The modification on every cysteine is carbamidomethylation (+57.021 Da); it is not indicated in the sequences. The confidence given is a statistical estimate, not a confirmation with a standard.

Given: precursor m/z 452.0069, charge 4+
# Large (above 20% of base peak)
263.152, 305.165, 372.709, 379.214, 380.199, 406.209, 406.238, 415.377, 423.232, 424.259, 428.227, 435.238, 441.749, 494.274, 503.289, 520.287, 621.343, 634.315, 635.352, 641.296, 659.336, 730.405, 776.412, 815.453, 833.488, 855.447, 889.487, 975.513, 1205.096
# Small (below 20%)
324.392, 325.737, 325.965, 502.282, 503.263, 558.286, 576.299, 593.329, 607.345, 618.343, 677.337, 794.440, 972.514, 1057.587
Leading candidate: PVHTISHTVISLPTFR
ID confidence: highly likely
Mods: none
Elemental formula: C83H133N23O22
Precursor mass error: -0.6 ppm
Intensity explained: 34%
Bonds covered: 5 of 15
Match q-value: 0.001
Source protein: Fibulin-1 (FBLN1, P23142)
Location: 592-607
Protein's organism: Homo sapiens
Precursor neutral mass: 1803.998 Da
Peak annotations: 520.29 y(4), 305.17 y(2)-NH3, 423.23 y(3), 406.21 y(3)-NH3, 435.24 b(4), 833.49 y(7), 428.23 b(8)-H2O^2, 635.35 b(6), 855.45 b(8)-H2O, 972.51 b(9), 502.28 y(4)-H2O, 503.26 y(4)-NH3

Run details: The sample was sourced from Homo sapiens. Digested with trypsin. These spectra were measured on timsTOF Pro. These are deconvoluted peaks, so an ion of higher charge, the precursor included, can appear at its 1+ m/z.